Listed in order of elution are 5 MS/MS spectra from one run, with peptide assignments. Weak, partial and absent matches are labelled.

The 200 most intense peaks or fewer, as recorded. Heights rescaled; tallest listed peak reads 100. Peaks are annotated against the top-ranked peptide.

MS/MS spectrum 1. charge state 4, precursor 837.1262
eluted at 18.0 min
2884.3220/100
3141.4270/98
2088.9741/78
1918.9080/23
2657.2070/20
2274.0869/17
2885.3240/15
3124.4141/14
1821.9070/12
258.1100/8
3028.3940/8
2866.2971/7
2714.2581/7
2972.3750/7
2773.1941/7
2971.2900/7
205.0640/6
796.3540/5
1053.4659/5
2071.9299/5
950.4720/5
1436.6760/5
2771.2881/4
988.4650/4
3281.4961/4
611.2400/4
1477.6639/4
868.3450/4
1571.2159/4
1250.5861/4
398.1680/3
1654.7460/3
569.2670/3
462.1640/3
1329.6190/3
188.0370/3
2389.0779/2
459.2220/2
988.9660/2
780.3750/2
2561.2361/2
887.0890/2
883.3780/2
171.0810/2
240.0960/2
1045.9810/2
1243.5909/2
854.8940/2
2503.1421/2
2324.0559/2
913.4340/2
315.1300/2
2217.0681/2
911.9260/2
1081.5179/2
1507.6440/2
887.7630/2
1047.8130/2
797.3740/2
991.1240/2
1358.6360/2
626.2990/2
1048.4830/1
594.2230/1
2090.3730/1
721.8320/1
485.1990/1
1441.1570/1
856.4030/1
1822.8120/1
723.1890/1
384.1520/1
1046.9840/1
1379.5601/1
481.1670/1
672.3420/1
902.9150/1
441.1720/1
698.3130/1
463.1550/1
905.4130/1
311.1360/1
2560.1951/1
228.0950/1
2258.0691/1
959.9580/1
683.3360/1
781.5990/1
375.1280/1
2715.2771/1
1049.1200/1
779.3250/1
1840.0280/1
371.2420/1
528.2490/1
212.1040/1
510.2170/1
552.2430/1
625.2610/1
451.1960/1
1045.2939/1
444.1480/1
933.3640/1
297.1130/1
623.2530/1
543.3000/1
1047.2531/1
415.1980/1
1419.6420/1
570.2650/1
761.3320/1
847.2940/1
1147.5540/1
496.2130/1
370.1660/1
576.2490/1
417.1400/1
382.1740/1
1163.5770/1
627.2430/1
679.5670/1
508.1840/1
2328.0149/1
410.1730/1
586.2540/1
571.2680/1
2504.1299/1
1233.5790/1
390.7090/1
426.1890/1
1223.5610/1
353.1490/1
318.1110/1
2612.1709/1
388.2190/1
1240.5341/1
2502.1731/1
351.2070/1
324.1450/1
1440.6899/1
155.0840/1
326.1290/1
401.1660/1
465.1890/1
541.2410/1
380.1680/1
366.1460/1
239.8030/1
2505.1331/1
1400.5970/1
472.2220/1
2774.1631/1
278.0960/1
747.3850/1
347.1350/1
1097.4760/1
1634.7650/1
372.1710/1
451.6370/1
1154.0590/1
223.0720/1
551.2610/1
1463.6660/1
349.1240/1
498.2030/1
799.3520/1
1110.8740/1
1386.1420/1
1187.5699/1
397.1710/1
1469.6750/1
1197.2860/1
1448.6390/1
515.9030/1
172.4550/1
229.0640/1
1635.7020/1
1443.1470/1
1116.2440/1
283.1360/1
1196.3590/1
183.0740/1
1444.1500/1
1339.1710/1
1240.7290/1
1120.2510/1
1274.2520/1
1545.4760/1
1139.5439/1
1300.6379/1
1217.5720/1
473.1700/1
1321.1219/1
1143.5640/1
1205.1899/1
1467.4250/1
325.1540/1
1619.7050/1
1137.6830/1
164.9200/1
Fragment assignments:
683.3360	y7
390.7090	y8 2+ +P
950.4720	y10 +P(+15.99)G
1163.5770	y12 +GR
1436.6760	y15 +GES
551.2610	y17 3+ +SQ
854.8940	y18 2+ +G
1918.9080	y20 +PP(+15.99)
959.9580	y20 2+
988.4650	y21 2+ +G
2088.9741	y22 +P(+15.99)
2217.0681	y23 +K
2274.0869	y24 +G
2389.0779	y25 +D
2503.1421	y26 +N
2560.1951	y27 +G
2657.2070	y28 +P
2714.2581	y29 +G
905.4130	y29 3+
2771.2881	y30 +G
1386.1420	y30 2+
2884.3220	y31 +P(+15.99)
991.1240	y32 3+ +S
3028.3940	y33 +G
3141.4270	y34 +P(+15.99)
1571.2159	y34 2+
1047.8130	y34 3+
205.0640	b2 +GM(+15.99)
318.1110	b3 +P(+15.99)
375.1280	b4 +G
462.1640	b5 +S
799.3520	b26 3+
1233.5790	y13-NH3
1419.6420	y15-NH3
1634.7650	y17-NH3
902.9150	y19-NH3 2+
2071.9299	y22-NH3
1243.5909	y26-NH3 2+
2866.2971	y31-H2O
1477.6639	y32-NH3 2+
3124.4141	y34-NH3
1635.7020	y35-H2O 2+
311.1360	b4-CH4SO
398.1680	b5-CH4SO
444.1480	b5-H2O
625.2610	b8-CH4SO
1619.7050	b18-H2O
212.1040	int. GGP
240.0960	int. P(+15.99)GS-H2O
258.1100	int. P(+15.99)GS
315.1300	int. QGE
382.1740	int. P(+15.99)GGPG
384.1520	int. PGND
441.1720	int. PGNDG
485.1990	int. P(+15.99)GSP(+15.99)GG
496.2130	int. P(+15.99)GGPGN
569.2670	int. PGNDGK
570.2650	int. PGNDGK isotope
988.9660	y21 2+ isotope
2504.1299	y26 isotope
2505.1331	y26 2nd isotope
2715.2771	y29 isotope
2885.3240	y31 isotope
Sequence: GM(+15.99)P(+15.99)GSP(+15.99)GGPGNDGKP(+15.99)GPP(+15.99)GSQGESGRP(+15.99)GPP(+15.99)GPSGPR [0.65]

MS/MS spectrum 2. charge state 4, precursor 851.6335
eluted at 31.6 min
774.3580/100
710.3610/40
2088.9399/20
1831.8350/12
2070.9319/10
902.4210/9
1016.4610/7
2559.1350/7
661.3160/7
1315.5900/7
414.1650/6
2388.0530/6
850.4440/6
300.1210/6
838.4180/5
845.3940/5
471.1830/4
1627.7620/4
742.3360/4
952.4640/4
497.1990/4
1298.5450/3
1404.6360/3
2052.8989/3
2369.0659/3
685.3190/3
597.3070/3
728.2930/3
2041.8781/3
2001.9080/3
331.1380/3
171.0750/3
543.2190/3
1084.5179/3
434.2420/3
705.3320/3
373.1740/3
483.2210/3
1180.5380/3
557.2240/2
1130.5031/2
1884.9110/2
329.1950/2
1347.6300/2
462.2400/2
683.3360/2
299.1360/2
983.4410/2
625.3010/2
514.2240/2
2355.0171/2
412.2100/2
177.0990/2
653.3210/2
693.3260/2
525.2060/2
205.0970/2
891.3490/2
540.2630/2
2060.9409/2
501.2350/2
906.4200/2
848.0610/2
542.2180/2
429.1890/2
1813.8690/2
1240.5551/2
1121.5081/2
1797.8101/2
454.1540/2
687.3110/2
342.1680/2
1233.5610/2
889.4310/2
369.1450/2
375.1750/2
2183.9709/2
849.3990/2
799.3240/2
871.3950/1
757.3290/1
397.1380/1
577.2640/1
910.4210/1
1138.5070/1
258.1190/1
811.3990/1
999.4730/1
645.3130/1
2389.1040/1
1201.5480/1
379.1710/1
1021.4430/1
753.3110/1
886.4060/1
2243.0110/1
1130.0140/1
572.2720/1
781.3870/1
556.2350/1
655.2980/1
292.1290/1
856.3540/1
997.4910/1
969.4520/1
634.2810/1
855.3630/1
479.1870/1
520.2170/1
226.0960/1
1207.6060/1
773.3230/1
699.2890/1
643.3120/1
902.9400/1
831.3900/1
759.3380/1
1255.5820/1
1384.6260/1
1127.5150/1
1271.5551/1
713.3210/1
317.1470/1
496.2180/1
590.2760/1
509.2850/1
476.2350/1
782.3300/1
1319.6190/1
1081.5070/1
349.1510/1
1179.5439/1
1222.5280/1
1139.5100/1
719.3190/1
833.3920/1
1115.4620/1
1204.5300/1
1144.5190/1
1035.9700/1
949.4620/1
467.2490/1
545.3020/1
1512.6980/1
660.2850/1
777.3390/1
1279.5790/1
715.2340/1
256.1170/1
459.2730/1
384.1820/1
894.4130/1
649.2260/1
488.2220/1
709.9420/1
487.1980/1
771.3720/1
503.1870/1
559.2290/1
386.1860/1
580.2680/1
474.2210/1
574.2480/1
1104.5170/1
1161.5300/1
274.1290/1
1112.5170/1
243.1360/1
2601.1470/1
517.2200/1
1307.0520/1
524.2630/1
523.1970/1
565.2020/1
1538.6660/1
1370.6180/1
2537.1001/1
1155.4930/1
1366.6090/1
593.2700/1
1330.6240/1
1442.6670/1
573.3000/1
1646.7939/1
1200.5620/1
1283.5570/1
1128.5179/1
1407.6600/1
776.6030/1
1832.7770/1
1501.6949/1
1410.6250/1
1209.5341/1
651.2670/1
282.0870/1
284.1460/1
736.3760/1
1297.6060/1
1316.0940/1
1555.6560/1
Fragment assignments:
329.1950	y3 +GPR
476.2350	y4 +M(+15.99)
661.3160	y6 +GQ
774.3580	y7 +P(+15.99)
845.3940	y8 +A
902.4210	y9 +G
1016.4610	y10 +N
1315.5900	y13 +P(+15.99)GE
205.0970	b2 +GF
292.1290	b3 +S
349.1510	b4 +G
462.2400	b5 +L
577.2640	b6 +D
634.2810	b7 +G
705.3320	b8 +A
1347.6300	b15
1404.6360	b16 +G
759.3380	b17 2+ +P(+15.99)
1831.8350	b20 +KGE
2001.9080	b22 +P(+15.99)G
2088.9399	b23 +S
1130.0140	b25 2+ +P(+15.99)G
2388.0530	b26 +E
2559.1350	b28 +NG
710.3610	y7-CH4SO
757.3290	y7-NH3
379.1710	y7-NH3 2+
838.4180	y9-CH4SO
952.4640	y10-CH4SO
1081.5070	y11-CH4SO
1127.5150	y11-H2O
1298.5450	y13-NH3
1555.6560	y16-NH3
331.1380	b4-H2O
687.3110	b8-H2O
1627.7620	b18-H2O
1813.8690	b20-H2O
2070.9319	b23-H2O
1035.9700	b23-H2O 2+
2183.9709	b24-H2O
1121.5081	b25-NH3 2+
1271.5551	b28-NH3 2+
1307.0520	b29-NH3 2+
177.0990	a2
434.2420	a5
1319.6190	a15
171.0750	int. GP(+15.99)
299.1360	int. P(+15.99)GQ
300.1210	int. GEP(+15.99)
373.1740	int. SGLD
414.1650	int. P(+15.99)GEN
471.1830	int. P(+15.99)GENG
542.2180	int. P(+15.99)GENGA
557.2240	int. P(+15.99)GSP(+15.99)GE
1128.5179	y11-H2O isotope
Sequence: GFSGLDGAKGDTGP(+15.99)AGP(+15.99)KGEP(+15.99)GSP(+15.99)GENGAP(+15.99)GQM(+15.99)GPR [0.35]

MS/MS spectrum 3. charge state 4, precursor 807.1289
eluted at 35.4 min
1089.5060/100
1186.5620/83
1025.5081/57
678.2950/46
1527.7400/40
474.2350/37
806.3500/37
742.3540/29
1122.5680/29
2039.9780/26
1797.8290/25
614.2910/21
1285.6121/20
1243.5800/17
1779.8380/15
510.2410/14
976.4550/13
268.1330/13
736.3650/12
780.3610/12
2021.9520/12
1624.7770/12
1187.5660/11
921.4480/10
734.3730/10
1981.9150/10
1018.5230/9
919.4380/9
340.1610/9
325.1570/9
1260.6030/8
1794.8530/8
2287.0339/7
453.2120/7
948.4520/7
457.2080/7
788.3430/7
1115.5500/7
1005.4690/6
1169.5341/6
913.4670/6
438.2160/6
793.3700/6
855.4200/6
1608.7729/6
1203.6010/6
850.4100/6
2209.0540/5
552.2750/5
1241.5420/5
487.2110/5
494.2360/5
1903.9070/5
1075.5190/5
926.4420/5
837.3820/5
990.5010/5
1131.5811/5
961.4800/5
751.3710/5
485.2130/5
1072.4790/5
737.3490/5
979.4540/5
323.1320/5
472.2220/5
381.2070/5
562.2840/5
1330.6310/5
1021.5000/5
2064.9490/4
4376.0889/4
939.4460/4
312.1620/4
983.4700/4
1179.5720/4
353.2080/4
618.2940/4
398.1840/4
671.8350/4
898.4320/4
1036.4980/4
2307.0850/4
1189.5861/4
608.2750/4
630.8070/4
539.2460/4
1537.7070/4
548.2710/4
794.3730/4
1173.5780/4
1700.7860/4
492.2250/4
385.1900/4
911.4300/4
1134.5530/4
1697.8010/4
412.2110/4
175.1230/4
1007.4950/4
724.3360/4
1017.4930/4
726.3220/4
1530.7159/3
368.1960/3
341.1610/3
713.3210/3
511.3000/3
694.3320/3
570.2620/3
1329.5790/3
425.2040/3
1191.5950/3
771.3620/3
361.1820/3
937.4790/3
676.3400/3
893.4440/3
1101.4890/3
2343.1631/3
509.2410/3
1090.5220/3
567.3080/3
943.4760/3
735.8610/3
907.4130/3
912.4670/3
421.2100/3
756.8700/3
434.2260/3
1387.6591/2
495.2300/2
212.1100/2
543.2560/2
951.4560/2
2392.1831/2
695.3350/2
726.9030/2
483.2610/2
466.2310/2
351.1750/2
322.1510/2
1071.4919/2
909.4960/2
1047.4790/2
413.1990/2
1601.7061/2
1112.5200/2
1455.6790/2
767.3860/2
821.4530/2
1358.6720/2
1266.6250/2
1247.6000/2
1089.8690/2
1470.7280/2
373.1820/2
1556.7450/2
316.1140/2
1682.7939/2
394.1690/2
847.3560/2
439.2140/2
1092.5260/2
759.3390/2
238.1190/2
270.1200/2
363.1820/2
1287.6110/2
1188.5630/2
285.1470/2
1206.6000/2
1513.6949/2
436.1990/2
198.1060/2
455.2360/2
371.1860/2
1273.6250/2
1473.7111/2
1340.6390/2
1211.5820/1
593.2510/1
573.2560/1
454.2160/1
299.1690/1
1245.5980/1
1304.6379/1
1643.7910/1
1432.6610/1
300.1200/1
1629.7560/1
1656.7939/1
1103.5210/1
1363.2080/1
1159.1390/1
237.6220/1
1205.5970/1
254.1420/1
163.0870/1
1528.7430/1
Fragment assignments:
175.1230	y1 +R
361.1820	y3 +GE
474.2350	y4 +P(+15.99)
237.6220	y4 2+
678.2950	y6 +GM(+15.99)
919.4380	y8 +LQ
976.4550	y9 +G
1089.5060	y10 +P(+15.99)
1186.5620	y11 +P
1243.5800	y12 +G
1330.6310	y13 +S
1601.7061	y16 +P(+15.99)GT
983.4700	y20 2+
1047.4790	y22 2+ +AG
1245.5980	y27 2+
340.1610	b5
453.2120	b6 +P(+15.99)
510.2410	b7 +G
1203.6010	b15
1260.6030	b16 +G
630.8070	b16 2+
1470.7280	b18 +P(+15.99)P
735.8610	b18 2+
1527.7400	b19 +G
1624.7770	b20 +P
1794.8530	b22 +P(+15.99)G
948.4520	b23 2+ +T
2039.9780	b25 +SG
2307.0850	b28 +PP(+15.99)G
457.2080	y4-NH3
614.2910	y6-CH4SO
742.3540	y7-CH4SO
788.3430	y7-H2O
912.4670	y9-CH4SO
1025.5081	y10-CH4SO
1071.4919	y10-H2O
1072.4790	y10-NH3
1122.5680	y11-CH4SO
1169.5341	y11-NH3
1266.6250	y13-CH4SO
951.4560	y20-CH4SO 2+
1179.5720	y25-H2O 2+
322.1510	b5-H2O
492.2250	b7-H2O
1017.4930	b13-H2O
509.2410	b13-H2O 2+
939.4460	b23-H2O 2+
2021.9520	b25-H2O
268.1330	int. GPP(+15.99)
300.1200	int. P(+15.99)GE
341.1610	b5 isotope
454.2160	b6 isotope
1187.5660	y11 isotope
1188.5630	y11 2nd isotope
1528.7430	b19 isotope
Sequence: GGAGPP(+15.99)GPEGGKGPAGP(+15.99)PGPP(+15.99)GTSGPP(+15.99)GLQGM(+15.99)P(+15.99)GER [0.40]

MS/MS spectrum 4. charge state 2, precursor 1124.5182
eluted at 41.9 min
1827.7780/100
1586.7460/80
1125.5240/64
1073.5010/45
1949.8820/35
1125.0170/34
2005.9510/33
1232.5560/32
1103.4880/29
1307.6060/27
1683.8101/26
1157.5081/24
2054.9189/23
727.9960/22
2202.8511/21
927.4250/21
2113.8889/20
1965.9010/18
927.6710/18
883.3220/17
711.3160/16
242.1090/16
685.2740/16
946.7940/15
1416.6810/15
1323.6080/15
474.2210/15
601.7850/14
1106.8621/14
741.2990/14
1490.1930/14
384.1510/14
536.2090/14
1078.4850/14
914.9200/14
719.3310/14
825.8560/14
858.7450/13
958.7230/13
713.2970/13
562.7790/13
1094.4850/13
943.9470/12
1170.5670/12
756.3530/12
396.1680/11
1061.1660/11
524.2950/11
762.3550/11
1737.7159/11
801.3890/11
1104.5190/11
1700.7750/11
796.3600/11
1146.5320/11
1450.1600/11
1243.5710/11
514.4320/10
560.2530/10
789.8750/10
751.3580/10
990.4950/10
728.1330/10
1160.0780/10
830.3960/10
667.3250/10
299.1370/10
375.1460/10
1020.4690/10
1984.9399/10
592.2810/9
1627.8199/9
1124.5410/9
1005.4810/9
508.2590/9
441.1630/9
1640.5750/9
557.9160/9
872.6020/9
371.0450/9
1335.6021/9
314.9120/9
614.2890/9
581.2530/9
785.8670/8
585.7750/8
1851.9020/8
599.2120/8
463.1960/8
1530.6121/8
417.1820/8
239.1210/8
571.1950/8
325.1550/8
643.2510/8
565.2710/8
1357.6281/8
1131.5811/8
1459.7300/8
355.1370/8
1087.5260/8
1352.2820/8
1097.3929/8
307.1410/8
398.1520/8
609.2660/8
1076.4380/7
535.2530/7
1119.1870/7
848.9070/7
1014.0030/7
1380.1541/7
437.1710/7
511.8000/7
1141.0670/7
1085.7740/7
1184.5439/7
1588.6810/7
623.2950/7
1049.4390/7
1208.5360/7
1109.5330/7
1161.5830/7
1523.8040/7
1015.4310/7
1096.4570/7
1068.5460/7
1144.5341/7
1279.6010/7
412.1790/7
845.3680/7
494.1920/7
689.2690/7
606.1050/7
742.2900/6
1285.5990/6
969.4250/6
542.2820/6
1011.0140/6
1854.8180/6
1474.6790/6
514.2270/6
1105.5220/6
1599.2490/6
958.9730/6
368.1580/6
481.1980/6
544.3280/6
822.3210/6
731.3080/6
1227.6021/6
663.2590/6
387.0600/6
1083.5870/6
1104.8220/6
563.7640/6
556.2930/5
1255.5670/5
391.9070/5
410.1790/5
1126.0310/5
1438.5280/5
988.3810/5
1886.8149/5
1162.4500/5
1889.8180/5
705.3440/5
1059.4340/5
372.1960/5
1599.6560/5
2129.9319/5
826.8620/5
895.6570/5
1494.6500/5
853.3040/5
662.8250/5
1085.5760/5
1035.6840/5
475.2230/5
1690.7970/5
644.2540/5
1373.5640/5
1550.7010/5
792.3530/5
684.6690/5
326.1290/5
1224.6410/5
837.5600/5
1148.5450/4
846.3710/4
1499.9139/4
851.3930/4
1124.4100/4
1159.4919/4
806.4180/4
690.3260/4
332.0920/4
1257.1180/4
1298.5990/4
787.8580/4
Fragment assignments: no ion series assigned
Sequence: not identified

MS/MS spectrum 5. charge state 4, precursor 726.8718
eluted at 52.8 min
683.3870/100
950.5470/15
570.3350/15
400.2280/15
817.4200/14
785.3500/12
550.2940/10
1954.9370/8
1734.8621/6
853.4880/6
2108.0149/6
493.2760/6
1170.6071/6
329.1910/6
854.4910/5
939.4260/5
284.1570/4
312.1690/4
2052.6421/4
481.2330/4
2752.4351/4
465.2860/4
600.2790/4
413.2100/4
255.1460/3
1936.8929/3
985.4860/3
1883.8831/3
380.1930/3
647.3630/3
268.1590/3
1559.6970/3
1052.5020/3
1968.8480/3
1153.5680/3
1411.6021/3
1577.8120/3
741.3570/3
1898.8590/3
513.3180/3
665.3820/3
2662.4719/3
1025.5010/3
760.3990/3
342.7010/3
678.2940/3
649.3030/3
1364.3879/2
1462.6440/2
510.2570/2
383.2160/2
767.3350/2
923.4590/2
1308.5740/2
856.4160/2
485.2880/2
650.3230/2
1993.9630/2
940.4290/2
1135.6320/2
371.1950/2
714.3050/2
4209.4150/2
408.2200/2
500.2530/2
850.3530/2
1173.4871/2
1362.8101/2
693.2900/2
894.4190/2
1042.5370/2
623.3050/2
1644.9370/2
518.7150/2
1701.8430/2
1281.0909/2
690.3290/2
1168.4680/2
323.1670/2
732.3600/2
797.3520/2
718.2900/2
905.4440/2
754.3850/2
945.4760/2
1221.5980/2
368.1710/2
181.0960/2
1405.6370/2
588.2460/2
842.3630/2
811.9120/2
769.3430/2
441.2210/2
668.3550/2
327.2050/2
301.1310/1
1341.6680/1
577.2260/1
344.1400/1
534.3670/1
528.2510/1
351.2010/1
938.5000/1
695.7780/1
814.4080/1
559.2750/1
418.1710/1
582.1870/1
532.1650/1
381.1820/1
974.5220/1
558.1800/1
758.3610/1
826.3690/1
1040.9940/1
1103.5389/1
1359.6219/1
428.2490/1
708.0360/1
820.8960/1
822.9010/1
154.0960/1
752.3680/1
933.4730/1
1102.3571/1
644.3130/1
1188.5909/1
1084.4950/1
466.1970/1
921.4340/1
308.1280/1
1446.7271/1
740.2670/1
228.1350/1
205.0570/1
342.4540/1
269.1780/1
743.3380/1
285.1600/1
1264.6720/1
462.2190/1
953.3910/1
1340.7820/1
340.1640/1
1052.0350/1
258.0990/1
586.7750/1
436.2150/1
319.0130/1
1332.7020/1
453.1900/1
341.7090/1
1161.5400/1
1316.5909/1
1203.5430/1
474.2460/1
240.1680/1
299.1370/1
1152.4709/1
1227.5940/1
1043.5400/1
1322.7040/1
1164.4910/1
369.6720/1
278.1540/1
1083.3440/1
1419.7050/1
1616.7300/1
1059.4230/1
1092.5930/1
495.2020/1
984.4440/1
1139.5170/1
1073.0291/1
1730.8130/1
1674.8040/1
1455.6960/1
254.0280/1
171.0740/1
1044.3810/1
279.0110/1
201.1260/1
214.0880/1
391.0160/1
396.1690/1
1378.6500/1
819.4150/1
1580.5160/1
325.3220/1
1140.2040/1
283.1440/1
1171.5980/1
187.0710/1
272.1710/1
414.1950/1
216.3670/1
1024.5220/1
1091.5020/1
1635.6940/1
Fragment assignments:
272.1710	y2 +PR
329.1910	y3 +G
400.2280	y4 +A
513.3180	y5 +I
570.3350	y6 +G
683.3870	y7 +P(+15.99)
853.4880	y9 +GL
950.5470	y10 +P
1135.6320	y13 +GGA
1264.6720	y14 +E
1734.8621	y19
1073.0291	y24 2+
283.1440	b4
380.1930	b5 +P
493.2760	b6 +I
550.2940	b7 +G
647.3630	b8 +P
760.3990	b9 +P(+15.99)
817.4200	b10 +G
1042.5370	b13 +PAG
1170.6071	b14 +Q
1455.6960	b17 +P(+15.99)GD
820.8960	b19 2+ +KG
1883.8831	b22 +EGG
1954.9370	b23 +A
255.1460	y2-NH3
312.1690	y3-NH3
923.4590	y20-NH3 2+
1024.5220	b13-H2O
1153.5680	b14-NH3
811.9120	b19-H2O 2+
1936.8929	b23-H2O
187.0710	int. GE
299.1370	int. GQP(+15.99)
414.1950	int. P(+15.99)GDK
854.4910	y9 isotope
1043.5400	b13 isotope
Sequence: GPAGPIGPP(+15.99)GPAGQP(+15.99)GDKGEGGAPGLP(+15.99)GIAGPR [0.70]

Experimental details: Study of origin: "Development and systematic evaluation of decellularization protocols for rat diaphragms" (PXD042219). In terms of species, the sample is from Rattus norvegicus. About 5 mg decellularized diaphragm tissue was homogenized and lyophilized, then digested by filter-aided sample preparation (FASP). Nano-LC (UltiMate 3000) coupled to an ESI-QTOF Impact II mass spectrometer. For digestion, trypsin was used. The data come from impact II.